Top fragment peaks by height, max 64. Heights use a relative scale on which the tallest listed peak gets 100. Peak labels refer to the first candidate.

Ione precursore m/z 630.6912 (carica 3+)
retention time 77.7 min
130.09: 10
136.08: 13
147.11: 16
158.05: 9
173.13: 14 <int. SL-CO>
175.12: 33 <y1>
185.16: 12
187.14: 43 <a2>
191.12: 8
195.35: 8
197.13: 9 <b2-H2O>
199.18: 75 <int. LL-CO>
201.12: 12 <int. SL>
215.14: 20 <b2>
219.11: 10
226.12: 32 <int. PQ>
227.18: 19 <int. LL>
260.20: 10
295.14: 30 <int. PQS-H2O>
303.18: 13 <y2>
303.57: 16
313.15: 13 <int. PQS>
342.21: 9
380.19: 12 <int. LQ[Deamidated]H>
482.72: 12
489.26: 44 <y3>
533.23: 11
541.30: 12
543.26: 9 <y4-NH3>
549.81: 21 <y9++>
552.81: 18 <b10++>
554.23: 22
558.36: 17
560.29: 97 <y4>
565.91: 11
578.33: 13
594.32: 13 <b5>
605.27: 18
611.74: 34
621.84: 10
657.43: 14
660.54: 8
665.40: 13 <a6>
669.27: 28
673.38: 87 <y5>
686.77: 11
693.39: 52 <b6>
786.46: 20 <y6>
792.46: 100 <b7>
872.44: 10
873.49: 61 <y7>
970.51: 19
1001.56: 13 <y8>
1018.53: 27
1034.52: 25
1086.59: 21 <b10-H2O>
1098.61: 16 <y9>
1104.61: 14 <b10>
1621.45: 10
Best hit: TLLQ[Deamidated]HVVPQSLLAWQR
Certainty: strong, 95%
Precursor mass error: -0.3 ppm
Backbone bonds with an ion: 12 of 15
Organism: Bos taurus
Order not fixed by the main ion series: T1-L2, L3-H5

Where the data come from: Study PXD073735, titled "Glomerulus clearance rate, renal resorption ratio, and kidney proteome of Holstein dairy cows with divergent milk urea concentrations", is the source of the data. The sample under study is from Bos taurus. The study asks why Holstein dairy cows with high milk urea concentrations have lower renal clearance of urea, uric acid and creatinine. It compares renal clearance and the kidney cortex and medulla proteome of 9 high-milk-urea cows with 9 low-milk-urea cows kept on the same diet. Sample conditions: strain: German Holstein; material: kidney cortex and medulla; medium: total mixed ration, 15% crude protein. The protease used was trypsin. The experiment used Q Exactive HF as its mass spectrometer.